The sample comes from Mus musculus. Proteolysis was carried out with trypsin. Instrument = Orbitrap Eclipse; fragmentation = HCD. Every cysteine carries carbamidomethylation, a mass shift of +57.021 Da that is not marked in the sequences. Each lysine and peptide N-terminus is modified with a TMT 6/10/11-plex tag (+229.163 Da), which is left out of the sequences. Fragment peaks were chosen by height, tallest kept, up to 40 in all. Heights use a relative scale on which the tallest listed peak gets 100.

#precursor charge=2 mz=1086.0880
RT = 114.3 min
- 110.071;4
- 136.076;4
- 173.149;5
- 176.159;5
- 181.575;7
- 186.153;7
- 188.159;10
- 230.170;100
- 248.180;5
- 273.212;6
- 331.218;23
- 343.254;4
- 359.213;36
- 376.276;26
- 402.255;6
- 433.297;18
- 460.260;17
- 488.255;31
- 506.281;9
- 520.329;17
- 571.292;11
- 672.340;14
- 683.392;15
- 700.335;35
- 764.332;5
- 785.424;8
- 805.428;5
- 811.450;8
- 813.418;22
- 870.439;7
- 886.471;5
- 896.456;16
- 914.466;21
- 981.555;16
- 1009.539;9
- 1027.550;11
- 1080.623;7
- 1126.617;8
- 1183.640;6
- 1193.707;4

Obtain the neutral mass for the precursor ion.
2170.161 Da, obtained as 2 × (m/z − 1.00728).

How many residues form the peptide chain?
Residue count: 15.

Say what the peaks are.
immonium Y	136.08
tag ion	230.17
a1	331.22
b1	359.21
y1	376.28
y2	433.30
a2	460.26
b2	488.26
y3	520.33
b3-CH4SO	571.29
y4	683.39
b4-CH4SO	700.34
b4	764.33
y5	811.45
b5-CH4SO	813.42
b6-CH4SO	914.47
y7	981.56
b7-CH4SO	1027.55
y8	1080.62
b8-CH4SO	1126.62
b9-CH4SO	1183.64
y9	1193.71

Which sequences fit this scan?
1. EEM[+15.9949]ELTLVGLQYSGK 0.99

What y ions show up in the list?
y1, y2, y3, y4, y5, y7, y8 and y9.

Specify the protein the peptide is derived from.
ADP-ribosylation factor-like protein 8A (Arl8a, Q8VEH3), residues 19 to 33; it is shared, with other genes numbering 1.

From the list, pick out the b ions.
b1, b2 and b4.